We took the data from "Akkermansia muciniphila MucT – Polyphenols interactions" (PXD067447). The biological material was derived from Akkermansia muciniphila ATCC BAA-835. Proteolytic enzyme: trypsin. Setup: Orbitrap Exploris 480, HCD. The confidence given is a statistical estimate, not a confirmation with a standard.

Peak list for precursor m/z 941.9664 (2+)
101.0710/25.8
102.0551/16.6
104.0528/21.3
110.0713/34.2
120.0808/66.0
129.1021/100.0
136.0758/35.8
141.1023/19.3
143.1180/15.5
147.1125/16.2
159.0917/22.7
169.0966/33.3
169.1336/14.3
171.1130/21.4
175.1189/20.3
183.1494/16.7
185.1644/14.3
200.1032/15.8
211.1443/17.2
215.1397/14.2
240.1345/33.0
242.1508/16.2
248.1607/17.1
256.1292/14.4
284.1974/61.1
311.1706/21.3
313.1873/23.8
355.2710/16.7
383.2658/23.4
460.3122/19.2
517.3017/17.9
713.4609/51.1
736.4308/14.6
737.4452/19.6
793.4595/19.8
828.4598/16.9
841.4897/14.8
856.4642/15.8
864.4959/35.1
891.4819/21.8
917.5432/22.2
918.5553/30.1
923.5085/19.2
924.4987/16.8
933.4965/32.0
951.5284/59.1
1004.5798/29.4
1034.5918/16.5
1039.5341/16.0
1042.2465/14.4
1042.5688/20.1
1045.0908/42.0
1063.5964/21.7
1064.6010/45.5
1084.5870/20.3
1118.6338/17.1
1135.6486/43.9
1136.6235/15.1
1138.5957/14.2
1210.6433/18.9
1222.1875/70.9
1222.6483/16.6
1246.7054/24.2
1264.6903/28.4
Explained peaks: 101.0710 -> imm(Q), 102.0551 -> imm(E), 136.0758 -> imm(Y), 175.1189 -> y1, 793.4595 -> y6, 864.4959 -> y7, 951.5284 -> y8, 1064.6010 -> y9, 1118.6338 -> y10-NH3, 1135.6486 -> y10, 1264.6903 -> y11
Best candidate: DTADCLEALSAYLLQTR (almost certain)
Molecular formula: C80H131N21O29S
Monoisotopic mass: 1881.9142 Da
Precursor error: +2.1 ppm
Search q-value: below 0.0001
Protein match: Alpha-2-macroglobulin domain protein (Amuc_1565, B2ULJ9)
Protein positions: 1859-1875
Protein's organism: Akkermansia muciniphila